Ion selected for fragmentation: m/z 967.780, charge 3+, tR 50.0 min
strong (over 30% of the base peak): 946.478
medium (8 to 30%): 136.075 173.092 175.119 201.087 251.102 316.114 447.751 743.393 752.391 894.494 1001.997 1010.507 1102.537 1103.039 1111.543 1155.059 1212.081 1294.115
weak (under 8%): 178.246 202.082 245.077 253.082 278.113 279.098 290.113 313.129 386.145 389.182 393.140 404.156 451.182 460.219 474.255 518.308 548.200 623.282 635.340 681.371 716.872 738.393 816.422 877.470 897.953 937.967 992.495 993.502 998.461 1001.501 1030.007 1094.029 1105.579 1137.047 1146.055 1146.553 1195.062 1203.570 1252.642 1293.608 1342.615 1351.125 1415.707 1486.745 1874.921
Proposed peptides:
1. AEDYNSW(ox)QPYQAYFLDGRYPFVR: 90%
Modifications: oxidation on W7
Calculated monoisotopic mass: 2900.3194 Da
Residues the ladder does not order: A1-E2, F14-D16, G17-R18, P20-V22
Explained peaks:
* 946.478 = y15(2+)
* 894.494 = y7
* 1103.039 = y17-NH3(2+)
* 1155.059 = y18(2+)
* 316.114 = b3
* 1010.507 = y16(2+)
* 1001.997 = y16-NH3(2+)
* 1212.081 = y19(2+)
* 1102.537 = y17-H2O(2+)
* 201.087 = b2
* 1111.543 = y17(2+)
* 251.102 = int(DY-CO)
* 136.075 = imm. Y
* 175.119 = y1
* 447.751 = y7(2+)
* 752.391 = y12(2+)
* 173.092 = a2
* 1294.115 = y20(2+) M+1
* 1203.570 = y19-NH3(2+)
* 389.182 = int(QPY)
* 1146.553 = y18-NH3(2+)
* 877.470 = y7-NH3
* 202.082 = int(NS)
* 681.371 = y5
* 716.872 = y11(2+)
* 937.967 = y15-NH3(2+)
* 816.422 = y13(2+)
* 1486.745 = y12-NH3
* 518.308 = y4
* 993.502 = y8-NH3 M+1
* 992.495 = y8-NH3
* 245.077 = int(ED)
* 393.140 = int(DYN)
* 1351.125 = y21(2+)
* 1001.501 = y16-H2O(2+)
* 279.098 = int(DY)
* 1252.642 = y10-NH3
* 897.953 = y14(2+)
* 460.219 = int(PYQA)
* 1415.707 = y11-NH3
* 1293.608 = y20(2+)
* 278.113 = int(YN)
* 1342.615 = y21-NH3(2+)
* 1146.055 = y18-H2O(2+)
* 1105.579 = y9-NH3
* 635.340 = y10(2+)
* 404.156 = int(NSW(ox))
* 623.282 = int(PYQAY)
* 386.145 = int(NSW(ox)-H2O)
* 290.113 = int(SW(ox))
* 1874.921 = y15-NH3

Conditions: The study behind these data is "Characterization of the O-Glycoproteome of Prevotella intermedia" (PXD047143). Sample origin: Prevotella intermedia ATCC 25611 = DSM 20706. The peptides come from proteins digested with trypsin. The mass spectrometer used for acquisition was Orbitrap Fusion Lumos.